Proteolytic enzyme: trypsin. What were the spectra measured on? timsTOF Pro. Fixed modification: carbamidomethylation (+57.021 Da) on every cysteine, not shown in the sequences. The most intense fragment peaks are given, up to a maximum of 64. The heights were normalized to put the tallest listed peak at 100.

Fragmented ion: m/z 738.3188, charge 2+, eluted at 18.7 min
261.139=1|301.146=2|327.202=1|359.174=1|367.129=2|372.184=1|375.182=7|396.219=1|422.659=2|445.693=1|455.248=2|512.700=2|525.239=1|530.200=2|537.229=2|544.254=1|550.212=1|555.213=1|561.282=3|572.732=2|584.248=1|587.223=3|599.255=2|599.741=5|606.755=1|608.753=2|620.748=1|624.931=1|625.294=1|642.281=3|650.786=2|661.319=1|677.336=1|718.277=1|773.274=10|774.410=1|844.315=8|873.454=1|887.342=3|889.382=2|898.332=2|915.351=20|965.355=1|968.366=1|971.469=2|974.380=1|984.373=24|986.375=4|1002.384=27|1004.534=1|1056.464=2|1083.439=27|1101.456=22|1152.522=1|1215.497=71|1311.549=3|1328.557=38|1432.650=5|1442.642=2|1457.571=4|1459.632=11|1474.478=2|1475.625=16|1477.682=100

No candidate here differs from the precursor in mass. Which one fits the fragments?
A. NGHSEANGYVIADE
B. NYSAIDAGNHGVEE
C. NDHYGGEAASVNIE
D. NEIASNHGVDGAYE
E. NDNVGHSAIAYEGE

Option C, NDHYGGEAASVNIE. Match counts for b and y ions: 0 for A, 0 for B, 12 for C, 0 for D and 0 for E.

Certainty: near certain
Peak identities:
  261.139 y2
  375.182 y3
  561.282 y5
  367.129 b3
  530.200 b4
  587.223 b5
  773.274 b7
  844.315 b8
  422.659 b8++
  915.351 b9
  1002.384 b10
  1101.456 b11
  1215.497 b12
  1328.557 b13
  544.254 y5-NH3
  898.332 b9-NH3
  984.373 b10-H2O
  1083.439 b11-H2O
  599.255 b12-H2O++
  599.741 b12-NH3++
  1311.549 b13-NH3
  1475.625 p
  301.146 internal SVN
  327.202 internal VNI
  372.184 internal ASVN